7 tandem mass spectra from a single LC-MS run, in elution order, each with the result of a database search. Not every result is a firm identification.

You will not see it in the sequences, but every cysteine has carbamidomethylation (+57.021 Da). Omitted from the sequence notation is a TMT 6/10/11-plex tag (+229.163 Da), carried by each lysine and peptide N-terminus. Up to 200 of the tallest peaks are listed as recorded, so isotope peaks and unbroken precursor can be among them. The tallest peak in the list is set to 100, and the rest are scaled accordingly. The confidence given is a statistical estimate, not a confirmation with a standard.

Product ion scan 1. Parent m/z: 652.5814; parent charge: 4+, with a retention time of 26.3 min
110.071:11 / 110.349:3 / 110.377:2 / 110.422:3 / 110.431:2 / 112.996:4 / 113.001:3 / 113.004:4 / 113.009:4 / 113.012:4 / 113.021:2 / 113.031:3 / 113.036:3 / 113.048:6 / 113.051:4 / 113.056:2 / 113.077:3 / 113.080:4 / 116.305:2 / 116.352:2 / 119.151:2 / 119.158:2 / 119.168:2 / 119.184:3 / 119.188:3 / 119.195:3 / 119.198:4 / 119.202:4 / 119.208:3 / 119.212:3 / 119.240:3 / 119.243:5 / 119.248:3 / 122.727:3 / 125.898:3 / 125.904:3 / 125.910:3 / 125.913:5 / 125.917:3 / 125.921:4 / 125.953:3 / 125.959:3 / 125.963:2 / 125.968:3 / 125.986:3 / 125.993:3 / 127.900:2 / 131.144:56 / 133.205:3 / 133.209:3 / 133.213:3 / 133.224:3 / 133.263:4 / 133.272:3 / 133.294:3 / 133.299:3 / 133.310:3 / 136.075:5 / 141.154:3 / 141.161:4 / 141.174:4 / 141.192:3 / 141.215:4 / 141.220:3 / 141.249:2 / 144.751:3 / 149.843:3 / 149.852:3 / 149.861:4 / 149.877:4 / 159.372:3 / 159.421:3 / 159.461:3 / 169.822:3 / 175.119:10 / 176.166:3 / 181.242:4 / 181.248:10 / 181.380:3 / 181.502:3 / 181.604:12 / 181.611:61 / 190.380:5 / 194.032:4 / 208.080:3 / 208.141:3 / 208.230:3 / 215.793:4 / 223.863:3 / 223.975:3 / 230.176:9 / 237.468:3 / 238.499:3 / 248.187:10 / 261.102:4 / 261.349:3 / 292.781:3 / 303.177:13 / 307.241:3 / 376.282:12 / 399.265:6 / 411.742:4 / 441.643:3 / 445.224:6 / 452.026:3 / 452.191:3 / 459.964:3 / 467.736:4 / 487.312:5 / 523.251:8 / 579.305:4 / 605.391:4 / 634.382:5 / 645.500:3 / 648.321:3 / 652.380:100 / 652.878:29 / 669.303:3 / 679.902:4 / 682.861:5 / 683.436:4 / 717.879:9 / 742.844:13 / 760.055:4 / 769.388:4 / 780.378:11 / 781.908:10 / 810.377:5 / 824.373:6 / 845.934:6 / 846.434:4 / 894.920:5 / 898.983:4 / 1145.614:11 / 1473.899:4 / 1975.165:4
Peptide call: none found

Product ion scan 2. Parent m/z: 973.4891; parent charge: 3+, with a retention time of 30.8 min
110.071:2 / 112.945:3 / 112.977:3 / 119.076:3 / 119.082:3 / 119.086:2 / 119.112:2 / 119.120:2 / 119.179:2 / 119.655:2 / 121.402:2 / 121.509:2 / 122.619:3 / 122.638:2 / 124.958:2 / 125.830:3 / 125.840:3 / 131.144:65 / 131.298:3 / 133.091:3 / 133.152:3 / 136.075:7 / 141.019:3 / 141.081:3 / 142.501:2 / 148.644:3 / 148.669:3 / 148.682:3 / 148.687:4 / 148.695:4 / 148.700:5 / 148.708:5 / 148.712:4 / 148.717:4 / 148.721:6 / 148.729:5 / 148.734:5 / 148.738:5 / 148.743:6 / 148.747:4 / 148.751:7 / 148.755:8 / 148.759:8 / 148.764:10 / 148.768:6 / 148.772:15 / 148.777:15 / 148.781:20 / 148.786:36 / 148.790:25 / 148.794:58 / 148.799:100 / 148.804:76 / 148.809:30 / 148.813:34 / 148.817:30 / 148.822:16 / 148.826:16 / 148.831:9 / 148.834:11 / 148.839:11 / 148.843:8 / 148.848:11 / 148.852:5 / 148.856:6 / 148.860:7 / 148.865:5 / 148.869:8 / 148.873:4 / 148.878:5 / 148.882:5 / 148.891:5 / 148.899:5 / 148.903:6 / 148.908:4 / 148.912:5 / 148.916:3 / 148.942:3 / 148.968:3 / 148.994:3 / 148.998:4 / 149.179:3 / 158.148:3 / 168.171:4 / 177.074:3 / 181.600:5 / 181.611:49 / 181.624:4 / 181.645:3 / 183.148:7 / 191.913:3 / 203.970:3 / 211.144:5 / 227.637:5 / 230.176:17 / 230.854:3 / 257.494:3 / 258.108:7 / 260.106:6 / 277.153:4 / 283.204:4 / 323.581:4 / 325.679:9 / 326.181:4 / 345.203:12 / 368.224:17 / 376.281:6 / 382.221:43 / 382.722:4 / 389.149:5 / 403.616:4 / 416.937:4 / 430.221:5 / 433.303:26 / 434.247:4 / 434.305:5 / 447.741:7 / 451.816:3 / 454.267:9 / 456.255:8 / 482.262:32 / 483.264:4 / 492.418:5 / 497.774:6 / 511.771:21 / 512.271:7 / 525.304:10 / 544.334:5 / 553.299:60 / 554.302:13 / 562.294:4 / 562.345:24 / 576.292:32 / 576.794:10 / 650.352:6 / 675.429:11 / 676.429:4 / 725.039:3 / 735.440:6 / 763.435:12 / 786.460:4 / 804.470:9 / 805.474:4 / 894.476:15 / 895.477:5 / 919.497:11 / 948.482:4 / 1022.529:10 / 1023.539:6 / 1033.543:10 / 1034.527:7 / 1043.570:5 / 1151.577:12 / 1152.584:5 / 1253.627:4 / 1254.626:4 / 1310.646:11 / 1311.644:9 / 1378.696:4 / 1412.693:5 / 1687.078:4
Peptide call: DHAPLMQEINQTGGYNDEIEGK at M+1
Confidence: moderate, 70%
Next best: DHAPLMQEIN(+0.98)QTGGYNDEIEGK - very weak, 20%; DHAPLMQEINQ(+0.98)TGGYNDEIEGK - very weak, 5%
Taxon: Escherichia coli
Assigned peaks for the first candidate:
ion	m/z
y1	376.281
y2	433.303
y3	562.345
y4	675.429
y5	804.470
y6	919.497
y7	1033.543
y9	1253.627
y10	1310.646
y15(2+)	948.482
b1	345.203
b2	482.262
b3	553.299
b3(2+)	277.153
b4	650.352
b4(2+)	325.679
b5	763.435
b5(2+)	382.221
b6	894.476
b6(2+)	447.741
b7	1022.529
b7(2+)	511.771
b8	1151.577
b8(2+)	576.292
b10	1378.696
y3-18	544.334
y5-18	786.460
a2	454.267
a3	525.304
a5	735.440
internal MQE	389.149
imm H	110.071
imm Y	136.075
reporter ion	131.144
b4(2+) M+1	326.181
b5(2+) M+1	382.722
y2 M+1	434.305
b2 M+1	483.264
b7(2+) M+1	512.271
b3 M+1	554.302
b8(2+) M+1	576.794
y4 M+1	676.429
y5 M+1	805.474
b6 M+1	895.477
b7 M+1	1023.539
b8 M+1	1152.584
y9 M+1	1254.626
y10 M+1	1311.644

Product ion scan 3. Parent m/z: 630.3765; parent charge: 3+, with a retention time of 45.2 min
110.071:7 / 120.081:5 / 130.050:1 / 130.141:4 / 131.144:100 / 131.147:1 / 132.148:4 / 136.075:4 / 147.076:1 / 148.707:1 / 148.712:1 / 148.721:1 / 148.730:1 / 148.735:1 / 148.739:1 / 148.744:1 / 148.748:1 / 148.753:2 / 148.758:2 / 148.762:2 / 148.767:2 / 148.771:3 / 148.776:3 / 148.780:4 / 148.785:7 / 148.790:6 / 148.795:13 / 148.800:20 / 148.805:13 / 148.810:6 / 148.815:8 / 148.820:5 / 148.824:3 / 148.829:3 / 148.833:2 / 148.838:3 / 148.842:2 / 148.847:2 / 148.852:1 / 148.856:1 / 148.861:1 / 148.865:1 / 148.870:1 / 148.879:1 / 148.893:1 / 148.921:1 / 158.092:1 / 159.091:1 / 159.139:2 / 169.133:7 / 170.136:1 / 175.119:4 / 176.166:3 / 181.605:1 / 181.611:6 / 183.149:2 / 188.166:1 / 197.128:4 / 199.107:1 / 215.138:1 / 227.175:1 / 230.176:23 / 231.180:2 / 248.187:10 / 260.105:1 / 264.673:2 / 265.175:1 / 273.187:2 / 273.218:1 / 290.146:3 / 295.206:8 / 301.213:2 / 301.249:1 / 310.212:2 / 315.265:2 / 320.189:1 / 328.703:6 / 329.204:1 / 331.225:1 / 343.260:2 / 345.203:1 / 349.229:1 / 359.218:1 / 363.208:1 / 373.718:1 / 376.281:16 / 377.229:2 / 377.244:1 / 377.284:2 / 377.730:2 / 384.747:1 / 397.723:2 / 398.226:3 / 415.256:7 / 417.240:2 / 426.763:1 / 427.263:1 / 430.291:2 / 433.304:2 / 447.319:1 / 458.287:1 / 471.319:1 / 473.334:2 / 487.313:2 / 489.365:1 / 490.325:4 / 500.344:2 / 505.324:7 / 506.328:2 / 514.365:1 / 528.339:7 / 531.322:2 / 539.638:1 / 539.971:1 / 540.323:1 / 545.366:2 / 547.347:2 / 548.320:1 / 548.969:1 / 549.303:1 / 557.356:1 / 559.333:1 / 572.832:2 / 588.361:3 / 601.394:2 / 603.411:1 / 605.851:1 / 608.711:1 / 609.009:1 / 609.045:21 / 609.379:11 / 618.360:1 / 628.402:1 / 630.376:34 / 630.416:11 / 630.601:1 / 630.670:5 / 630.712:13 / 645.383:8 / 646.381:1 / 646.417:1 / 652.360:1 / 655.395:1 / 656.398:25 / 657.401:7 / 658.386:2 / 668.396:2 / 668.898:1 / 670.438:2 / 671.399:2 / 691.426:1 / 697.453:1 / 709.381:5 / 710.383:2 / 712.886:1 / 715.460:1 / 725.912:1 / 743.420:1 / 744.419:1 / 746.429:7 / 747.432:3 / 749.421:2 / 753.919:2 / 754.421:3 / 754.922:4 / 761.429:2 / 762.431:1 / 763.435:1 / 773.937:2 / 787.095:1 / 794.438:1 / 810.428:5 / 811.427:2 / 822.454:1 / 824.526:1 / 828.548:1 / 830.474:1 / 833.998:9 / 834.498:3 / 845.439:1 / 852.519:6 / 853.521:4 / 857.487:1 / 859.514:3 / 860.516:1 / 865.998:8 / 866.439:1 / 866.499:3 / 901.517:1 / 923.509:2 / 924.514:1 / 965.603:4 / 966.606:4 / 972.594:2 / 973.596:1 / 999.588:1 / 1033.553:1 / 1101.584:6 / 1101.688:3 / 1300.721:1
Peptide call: ANLQPVLITGM(+15.99)EK at M+1
Confidence: very strong, 99%
Taxon: Escherichia coli; Stretches of unproven order: P5-V6
Assigned peaks:
ion	m/z
y1	376.281
y2	505.324
y3	652.360
y4	709.381
y5	810.428
y6	923.509
b1	301.213
b2	415.256
b3	528.339
b4	656.398
b6	852.519
b7	965.603
y2-18	487.313
y3-64	588.361
y4-64	645.383
y5-64	746.429
y6-64	859.514
y7-64	972.594
y8-18(2+)	559.333
b2-17	398.226
a1	273.218
a3	500.344
a4	628.402
a6	824.526
prec-64(3+)	608.711
reporter ion	130.141
reporter ion	131.144
reporter ion	131.147
reporter ion M+1	132.148
y1 M+1	377.284
y2 M+1	506.328
prec-64(3+) M+1	609.045
prec-64(3+) M+2	609.379
y4-64 M+1	646.381
b4 M+1	657.401
y4 M+1	710.383
y5-64 M+1	747.432
y5 M+1	811.427
b6 M+1	853.521
y6-64 M+1	860.516
y6 M+1	924.514
b7 M+1	966.606
y7-64 M+1	973.596

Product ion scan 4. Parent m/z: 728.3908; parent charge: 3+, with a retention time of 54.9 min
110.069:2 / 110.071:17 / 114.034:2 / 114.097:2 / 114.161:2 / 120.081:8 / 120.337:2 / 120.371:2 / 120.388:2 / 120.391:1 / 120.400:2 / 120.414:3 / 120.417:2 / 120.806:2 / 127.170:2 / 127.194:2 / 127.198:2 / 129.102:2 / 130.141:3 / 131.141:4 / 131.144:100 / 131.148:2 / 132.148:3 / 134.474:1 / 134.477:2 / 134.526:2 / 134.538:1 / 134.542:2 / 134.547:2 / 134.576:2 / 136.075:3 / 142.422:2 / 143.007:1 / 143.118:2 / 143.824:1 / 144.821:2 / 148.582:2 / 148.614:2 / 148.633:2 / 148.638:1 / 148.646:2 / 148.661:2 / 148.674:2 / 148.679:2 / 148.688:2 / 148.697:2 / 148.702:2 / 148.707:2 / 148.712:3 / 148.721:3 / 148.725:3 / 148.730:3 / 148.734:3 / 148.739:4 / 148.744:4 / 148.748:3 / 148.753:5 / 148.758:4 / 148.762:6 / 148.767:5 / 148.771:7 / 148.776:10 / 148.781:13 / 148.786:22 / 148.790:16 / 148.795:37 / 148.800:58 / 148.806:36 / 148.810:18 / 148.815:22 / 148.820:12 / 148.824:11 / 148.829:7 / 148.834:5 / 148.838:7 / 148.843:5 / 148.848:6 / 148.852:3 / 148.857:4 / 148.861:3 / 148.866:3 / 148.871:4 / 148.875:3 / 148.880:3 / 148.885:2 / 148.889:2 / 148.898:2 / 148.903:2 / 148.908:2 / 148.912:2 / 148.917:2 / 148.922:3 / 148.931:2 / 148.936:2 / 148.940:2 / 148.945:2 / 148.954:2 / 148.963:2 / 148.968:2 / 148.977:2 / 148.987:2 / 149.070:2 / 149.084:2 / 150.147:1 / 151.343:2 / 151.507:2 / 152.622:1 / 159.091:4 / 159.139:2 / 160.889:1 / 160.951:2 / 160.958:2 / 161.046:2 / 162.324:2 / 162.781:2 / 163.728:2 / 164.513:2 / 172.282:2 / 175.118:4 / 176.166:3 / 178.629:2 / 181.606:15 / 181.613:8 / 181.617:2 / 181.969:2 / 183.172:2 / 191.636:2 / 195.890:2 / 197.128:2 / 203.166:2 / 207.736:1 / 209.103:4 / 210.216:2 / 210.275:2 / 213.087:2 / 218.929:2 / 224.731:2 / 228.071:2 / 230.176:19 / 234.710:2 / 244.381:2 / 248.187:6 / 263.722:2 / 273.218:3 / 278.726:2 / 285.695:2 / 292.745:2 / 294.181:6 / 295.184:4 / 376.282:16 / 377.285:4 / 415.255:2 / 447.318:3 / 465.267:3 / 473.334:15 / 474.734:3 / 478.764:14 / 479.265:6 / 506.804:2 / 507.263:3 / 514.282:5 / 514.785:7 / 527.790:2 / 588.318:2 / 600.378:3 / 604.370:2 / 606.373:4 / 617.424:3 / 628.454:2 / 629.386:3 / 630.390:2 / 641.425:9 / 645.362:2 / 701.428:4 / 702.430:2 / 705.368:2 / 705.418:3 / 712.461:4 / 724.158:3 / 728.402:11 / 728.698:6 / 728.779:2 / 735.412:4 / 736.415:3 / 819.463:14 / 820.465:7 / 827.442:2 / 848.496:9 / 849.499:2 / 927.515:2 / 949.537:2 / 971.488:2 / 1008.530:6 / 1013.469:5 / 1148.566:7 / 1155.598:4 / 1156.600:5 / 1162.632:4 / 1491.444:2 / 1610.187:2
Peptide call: IFNTNHAFCLETEK at M+1
Confidence: strong, 95%
Taxon: Escherichia coli; Stretches of unproven order: I1-N3, T12-E13
Assigned peaks:
ion	m/z
y1	376.282
y3	606.373
y4	735.412
y5	848.496
y6	1008.530
y7	1155.598
b3	604.370
b4	705.418
b5	819.463
b6(2+)	478.764
b7(2+)	514.282
imm H	110.071
imm F	120.081
reporter ion	130.141
reporter ion	131.141
reporter ion	131.144
reporter ion	131.148
reporter ion M+1	132.148
y1 M+1	377.285
b6(2+) M+1	479.265
b7(2+) M+1	514.785
y4 M+1	736.415
b5 M+1	820.465
y5 M+1	849.499
y7 M+1	1156.600

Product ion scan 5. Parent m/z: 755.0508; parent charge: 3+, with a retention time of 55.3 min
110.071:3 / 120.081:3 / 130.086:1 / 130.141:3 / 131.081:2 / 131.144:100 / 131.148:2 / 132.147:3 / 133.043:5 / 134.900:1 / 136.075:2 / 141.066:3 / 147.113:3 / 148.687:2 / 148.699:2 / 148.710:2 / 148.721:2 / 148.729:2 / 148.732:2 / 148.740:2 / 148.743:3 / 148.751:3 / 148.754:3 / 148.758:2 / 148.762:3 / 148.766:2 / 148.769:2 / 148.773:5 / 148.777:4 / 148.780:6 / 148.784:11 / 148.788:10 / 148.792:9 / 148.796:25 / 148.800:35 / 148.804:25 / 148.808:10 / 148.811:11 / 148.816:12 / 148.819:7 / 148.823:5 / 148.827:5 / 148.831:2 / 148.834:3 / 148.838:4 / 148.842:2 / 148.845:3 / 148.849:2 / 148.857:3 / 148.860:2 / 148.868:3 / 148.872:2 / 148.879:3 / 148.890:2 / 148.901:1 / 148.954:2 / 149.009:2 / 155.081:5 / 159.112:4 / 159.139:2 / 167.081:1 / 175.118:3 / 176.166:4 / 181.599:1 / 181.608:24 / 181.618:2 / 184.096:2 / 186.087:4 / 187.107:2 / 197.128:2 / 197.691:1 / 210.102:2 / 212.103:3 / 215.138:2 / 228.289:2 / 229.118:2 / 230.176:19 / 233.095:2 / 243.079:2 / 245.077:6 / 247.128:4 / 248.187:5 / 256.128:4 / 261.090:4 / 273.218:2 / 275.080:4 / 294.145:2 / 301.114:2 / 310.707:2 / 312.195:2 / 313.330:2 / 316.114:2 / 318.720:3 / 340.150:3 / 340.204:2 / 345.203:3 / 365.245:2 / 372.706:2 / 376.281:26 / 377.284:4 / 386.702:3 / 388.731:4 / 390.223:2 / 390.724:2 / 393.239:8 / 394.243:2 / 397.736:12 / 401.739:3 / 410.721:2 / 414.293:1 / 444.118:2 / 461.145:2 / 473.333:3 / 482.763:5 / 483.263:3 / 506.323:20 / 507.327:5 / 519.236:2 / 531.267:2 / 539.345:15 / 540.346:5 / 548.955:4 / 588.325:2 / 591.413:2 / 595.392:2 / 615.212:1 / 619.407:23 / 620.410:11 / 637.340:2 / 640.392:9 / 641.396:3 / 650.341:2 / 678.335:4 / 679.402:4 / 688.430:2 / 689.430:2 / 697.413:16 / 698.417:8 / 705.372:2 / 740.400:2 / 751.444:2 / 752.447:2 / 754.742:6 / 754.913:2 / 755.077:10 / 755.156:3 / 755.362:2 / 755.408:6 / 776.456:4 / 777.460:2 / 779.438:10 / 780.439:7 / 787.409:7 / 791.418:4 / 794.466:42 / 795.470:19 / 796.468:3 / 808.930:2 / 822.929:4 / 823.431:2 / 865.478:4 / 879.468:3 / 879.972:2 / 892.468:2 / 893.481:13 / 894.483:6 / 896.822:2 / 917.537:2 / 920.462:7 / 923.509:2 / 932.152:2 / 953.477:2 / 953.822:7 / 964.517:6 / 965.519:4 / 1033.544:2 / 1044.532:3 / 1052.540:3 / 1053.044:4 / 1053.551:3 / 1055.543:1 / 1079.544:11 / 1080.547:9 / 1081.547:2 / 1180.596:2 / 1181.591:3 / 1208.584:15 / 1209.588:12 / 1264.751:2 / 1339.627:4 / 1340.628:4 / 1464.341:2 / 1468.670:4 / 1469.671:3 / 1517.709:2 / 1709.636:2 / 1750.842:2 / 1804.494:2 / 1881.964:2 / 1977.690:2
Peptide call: YLLCNADEMEPGTYK at M+1
Confidence: very strong, 99%
Taxon: Escherichia coli; Stretches of unproven order: none
Assigned peaks:
ion	m/z
y1	376.281
y2	539.345
y3	640.392
y4	697.413
y5	794.466
y5(2+)	397.736
y6	923.509
b1	393.239
b2	506.323
b3	619.407
b4	779.438
b5	893.481
b6	964.517
b7	1079.544
b8	1208.584
b9	1339.627
b10	1468.670
y4-18	679.402
y4-18(2+)	340.204
y5-18	776.456
y5-18(2+)	388.731
a1	365.245
a3	591.413
a4	751.444
a8	1180.596
internal NAD	301.114
internal ADE	316.114
internal CNAD	461.145
imm C(cam)	133.043
imm Y	136.075
reporter ion	130.141
reporter ion	131.144
reporter ion	131.148
reporter ion M+1	132.147
y1 M+1	377.284
b1 M+1	394.243
b2 M+1	507.327
y2 M+1	540.346
b3 M+1	620.410
y3 M+1	641.396
y4 M+1	698.417
a4 M+1	752.447
y5-18 M+1	777.460
b4 M+1	780.439
y5 M+1	795.470
y5 M+2	796.468
b5 M+1	894.483
b6 M+1	965.519
b7 M+1	1080.547
b7 M+2	1081.547
a8 M+1	1181.591
b8 M+1	1209.588
b9 M+1	1340.628
b10 M+1	1469.671

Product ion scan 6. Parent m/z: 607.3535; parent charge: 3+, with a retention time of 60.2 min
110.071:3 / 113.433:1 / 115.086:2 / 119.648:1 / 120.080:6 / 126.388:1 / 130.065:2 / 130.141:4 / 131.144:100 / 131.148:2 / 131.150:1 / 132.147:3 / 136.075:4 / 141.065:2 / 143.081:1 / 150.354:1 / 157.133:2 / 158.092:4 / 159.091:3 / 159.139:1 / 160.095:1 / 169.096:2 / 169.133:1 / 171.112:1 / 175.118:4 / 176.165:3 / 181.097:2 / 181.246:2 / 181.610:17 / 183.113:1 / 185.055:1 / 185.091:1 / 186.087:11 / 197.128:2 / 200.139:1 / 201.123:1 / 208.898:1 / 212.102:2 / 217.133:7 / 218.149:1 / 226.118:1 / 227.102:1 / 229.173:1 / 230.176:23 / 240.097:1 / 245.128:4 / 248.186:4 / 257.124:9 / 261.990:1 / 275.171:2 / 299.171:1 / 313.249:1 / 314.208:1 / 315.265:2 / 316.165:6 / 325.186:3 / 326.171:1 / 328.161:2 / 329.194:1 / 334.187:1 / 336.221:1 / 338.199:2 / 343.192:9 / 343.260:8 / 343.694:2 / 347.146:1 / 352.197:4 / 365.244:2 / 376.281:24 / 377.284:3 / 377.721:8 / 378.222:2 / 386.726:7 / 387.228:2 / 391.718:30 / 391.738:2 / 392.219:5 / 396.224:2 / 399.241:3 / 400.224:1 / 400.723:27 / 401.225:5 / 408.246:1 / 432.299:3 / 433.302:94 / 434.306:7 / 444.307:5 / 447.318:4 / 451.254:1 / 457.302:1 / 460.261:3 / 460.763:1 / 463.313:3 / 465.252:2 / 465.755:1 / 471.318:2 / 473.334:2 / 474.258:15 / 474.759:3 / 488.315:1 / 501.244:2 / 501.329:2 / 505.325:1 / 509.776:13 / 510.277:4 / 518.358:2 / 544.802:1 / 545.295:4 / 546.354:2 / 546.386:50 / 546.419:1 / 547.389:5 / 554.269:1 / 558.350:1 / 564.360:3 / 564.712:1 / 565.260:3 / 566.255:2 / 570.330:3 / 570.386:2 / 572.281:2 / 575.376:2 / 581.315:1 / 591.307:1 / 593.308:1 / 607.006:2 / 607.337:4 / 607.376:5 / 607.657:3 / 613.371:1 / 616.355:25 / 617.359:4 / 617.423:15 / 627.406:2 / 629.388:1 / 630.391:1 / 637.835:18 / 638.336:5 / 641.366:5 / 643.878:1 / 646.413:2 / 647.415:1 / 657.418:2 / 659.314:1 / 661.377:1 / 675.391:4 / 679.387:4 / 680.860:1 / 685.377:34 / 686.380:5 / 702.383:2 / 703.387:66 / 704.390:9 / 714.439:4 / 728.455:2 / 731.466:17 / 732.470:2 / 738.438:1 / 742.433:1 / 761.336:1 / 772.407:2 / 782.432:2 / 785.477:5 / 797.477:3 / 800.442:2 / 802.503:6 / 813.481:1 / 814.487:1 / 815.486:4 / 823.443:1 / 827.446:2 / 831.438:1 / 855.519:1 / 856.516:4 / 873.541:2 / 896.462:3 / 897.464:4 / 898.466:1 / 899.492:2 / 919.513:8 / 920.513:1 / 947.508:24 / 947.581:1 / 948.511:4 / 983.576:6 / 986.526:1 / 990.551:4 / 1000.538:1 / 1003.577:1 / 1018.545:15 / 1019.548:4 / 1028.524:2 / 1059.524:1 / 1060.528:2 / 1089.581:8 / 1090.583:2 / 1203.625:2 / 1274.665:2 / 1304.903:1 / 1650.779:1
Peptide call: LTGDSPFAANALGK
Confidence: very strong, 99%
Precursor mass error: +7.8 ppm; Taxon: Escherichia coli; Stretches of unproven order: none
Assigned peaks:
ion	m/z
y1	376.281
y2	433.302
y3	546.386
y4	617.423
y5	731.466
y6	802.503
y7	873.541
b1	343.260
b2	444.307
b3	501.329
b4	616.355
b5	703.387
b6	800.442
b7	947.508
b8	1018.545
b9	1089.581
b10	1203.625
b11	1274.665
y5-17	714.439
y6-17	785.477
y7-17	856.516
y8-17	1003.577
b5-18	685.377
b6-18	782.432
b8-18	1000.538
a1	315.265
a3	473.334
a5	675.391
a7	919.513
a8	990.551
internal AA-28	115.086
internal AA	143.081
internal AANA	328.161
imm F	120.080
reporter ion	130.141
reporter ion	131.144
reporter ion	131.148
reporter ion	131.150
reporter ion M+1	132.147
y1 M+1	377.284
y2 M+1	434.306
y3 M+1	547.389
b4 M+1	617.359
b5-18 M+1	686.380
b5 M+1	704.390
y5 M+1	732.470
a7 M+1	920.513
b7 M+1	948.511
b8 M+1	1019.548
b9 M+1	1090.583

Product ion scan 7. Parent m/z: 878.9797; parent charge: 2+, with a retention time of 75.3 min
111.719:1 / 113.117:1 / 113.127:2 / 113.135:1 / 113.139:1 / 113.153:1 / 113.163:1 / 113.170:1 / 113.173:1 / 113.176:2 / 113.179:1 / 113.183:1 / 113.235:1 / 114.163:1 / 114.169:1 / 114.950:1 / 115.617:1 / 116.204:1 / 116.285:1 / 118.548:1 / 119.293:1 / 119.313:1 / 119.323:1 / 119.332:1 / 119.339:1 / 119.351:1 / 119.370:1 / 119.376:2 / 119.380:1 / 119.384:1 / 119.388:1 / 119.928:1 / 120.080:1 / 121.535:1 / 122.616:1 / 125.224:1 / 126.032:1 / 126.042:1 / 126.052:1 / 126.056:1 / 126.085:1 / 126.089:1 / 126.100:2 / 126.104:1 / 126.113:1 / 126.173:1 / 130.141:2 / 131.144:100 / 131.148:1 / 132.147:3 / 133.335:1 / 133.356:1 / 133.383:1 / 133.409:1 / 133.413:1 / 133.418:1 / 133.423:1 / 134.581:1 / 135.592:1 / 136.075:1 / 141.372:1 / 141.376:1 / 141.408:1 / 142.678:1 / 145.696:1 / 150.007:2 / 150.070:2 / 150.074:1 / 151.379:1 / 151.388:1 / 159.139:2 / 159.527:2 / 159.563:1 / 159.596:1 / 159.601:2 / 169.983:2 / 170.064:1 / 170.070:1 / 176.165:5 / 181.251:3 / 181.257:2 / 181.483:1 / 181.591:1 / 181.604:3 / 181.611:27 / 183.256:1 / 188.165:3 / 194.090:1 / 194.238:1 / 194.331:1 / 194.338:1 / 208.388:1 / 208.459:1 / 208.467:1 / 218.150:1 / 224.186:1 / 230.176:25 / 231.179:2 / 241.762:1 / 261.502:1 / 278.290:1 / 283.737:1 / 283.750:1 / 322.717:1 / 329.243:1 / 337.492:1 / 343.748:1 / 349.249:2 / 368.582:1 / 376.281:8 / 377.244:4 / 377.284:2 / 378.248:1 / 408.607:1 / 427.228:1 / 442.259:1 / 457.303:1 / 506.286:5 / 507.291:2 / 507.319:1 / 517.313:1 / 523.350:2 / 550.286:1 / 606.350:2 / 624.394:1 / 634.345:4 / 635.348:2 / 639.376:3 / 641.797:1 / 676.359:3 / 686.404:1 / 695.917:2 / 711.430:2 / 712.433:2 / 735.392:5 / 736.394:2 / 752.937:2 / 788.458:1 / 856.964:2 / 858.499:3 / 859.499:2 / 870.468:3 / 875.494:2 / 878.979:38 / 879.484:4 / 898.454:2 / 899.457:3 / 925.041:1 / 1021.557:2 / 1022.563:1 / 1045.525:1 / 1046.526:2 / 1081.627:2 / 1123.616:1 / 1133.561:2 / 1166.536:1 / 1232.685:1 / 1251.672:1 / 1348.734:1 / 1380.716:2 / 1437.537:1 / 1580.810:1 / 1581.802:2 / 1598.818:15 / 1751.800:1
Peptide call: FEQTYFSTFK at M+1
Confidence: very strong, 99%
Taxon: Escherichia coli; Stretches of unproven order: none
Assigned peaks:
ion	m/z
y1	376.281
y2	523.350
y3	624.394
y4	711.430
y5	858.499
y6	1021.557
b1	377.244
b2	506.286
b3	634.345
b4	735.392
b5	898.454
b6	1045.525
a1	349.249
a3	606.350
a5	870.468
imm F	120.080
imm Y	136.075
reporter ion	130.141
reporter ion	131.144
reporter ion	131.148
reporter ion M+1	132.147
y1 M+1	377.284
b1 M+1	378.248
b2 M+1	507.291
b3 M+1	635.348
y4 M+1	712.433
b4 M+1	736.394
y5 M+1	859.499
b5 M+1	899.457
y6 M+1	1022.563
b6 M+1	1046.526

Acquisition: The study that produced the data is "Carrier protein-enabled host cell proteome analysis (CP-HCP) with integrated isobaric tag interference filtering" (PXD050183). Source species: Escherichia coli. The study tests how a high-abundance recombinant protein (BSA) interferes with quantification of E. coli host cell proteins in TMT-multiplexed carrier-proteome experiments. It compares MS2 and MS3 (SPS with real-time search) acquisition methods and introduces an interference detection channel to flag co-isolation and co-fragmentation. Recorded for this sample: strain: DH5-alpha; material: cell lysate digest; medium: LB broth. Proteins were subjected to digestion with trypsin. Acquired on Orbitrap Fusion with HCD.